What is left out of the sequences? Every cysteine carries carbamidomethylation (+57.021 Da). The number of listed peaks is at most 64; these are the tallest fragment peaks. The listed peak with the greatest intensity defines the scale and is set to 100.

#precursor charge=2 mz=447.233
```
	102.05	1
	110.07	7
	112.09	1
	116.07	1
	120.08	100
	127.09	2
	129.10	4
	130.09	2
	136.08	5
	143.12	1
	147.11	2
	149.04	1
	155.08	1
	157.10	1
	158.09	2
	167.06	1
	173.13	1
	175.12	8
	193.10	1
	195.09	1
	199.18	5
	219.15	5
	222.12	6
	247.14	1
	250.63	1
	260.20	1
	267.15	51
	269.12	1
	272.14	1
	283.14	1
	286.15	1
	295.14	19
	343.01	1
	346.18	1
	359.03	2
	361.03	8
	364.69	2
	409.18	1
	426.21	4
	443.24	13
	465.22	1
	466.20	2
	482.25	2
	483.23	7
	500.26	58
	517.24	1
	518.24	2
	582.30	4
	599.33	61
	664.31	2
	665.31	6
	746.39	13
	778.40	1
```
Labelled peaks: 120.08 = immonium F | 599.33 = y6 | 500.26 = y5 | 267.15 = a2 | 295.14 = b2 | 443.24 = y4 | 746.39 = y7 | 175.12 = y1 | 483.23 = y5-NH3 | 222.12 = y4++ | 219.15 = int. FV-CO | 426.21 = y4-NH3 | 582.30 = y6-NH3 | 129.10 = int. VG-CO | 158.09 = y1-NH3 | 127.09 = int. GP-CO | 157.10 = int. VG | 250.63 = y5++ | 346.18 = y3 | 269.12 = int. PGN | 112.09 = immonium R-NH3 | 155.08 = int. GP | 272.14 = y2-NH3 | 247.14 = int. FV
Match: FFVGPGNR 0.99
Intensity explained: 85% | Bond coverage: 6 of 7 | Protein: Fumarylacetoacetase (FAH, P16930) | Organism: Homo sapiens | Neutral mass: 892.451 Da | Stretches of unproven order: G6-N7

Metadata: The sample was obtained from Homo sapiens. Conditions of this sample: clinical group: histologically normal; time: adult; material: liver; extract: SDS-PAGE gel protein fractionation; method: gel fractionation, LTQ Orbitrap Velos; fraction: 11. The peptide ions were fragmented by HCD.